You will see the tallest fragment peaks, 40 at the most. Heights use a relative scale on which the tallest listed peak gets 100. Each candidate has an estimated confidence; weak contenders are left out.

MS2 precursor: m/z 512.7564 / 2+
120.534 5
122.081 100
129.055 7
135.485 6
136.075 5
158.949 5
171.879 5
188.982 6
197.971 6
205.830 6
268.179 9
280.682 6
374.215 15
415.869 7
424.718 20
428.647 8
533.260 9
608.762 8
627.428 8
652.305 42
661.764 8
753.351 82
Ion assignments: 374.215 y3, 652.305 y5, 753.351 y6, 424.718 y7-H2O^2, 136.075 imm(Y)
Potential peptides:
1. ASLTYDQAR - 90%
Elemental formula: C43H69N13O16
Precursor mass error: -0.3 ppm
Explained intensity: 44%
Bond coverage: 3 of 8
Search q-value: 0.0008
Measured neutral mass: 1023.498 Da

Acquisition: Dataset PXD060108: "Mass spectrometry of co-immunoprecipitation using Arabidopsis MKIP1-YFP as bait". Sample origin: Arabidopsis thaliana. The digestion used trypsin. Instrument: Q Exactive. Fragment m/z values are singly charged equivalents where a charge could be assigned, and as recorded otherwise.